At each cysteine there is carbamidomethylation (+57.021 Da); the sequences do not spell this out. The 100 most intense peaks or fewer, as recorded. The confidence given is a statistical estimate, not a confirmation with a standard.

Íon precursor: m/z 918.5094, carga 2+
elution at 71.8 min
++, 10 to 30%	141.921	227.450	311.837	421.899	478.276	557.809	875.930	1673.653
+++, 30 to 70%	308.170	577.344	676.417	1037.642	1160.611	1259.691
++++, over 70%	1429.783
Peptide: GLHVAVVGATGAVGQQMLK - 90%
Modified residues: none
Calculated monoisotopic mass: 1835.0087 Da
Error: -2.4 ppm
Bonds covered: 5 of 18
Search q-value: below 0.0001
Protein match: Aspartate-semialdehyde dehydrogenase (asd, Q04797)
Matched peaks:
y12: 1160.611
y13: 1259.691
y15: 1429.783
b3: 308.170
b5: 478.276
b6: 577.344
b7: 676.417

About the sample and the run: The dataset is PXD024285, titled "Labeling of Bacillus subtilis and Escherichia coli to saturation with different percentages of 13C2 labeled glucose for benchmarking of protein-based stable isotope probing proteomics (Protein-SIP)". Species in the dataset: Escherichia coli and Bacillus subtilis subsp. subtilis 6051-HGW. Cell pellets lysed in SDS/DTT buffer at 95 °C, FASP tryptic digestion; 400-800 ng peptides on C18 precolumn and 50 cm PepMap C18 column, 140 min gradient, Q Exactive Plus, MS1 resolution 70,000, data-dependent MS/MS. Sample details: strain: ATCC 6051; material: cells; medium: Bacillus minimal medium with glucose; treatment: glucose-2-13C labeling; dose: 0% 13C2 glucose (natural abundance). Cleavage enzyme: trypsin. Data were collected with HCD fragmentation on Q Exactive Plus.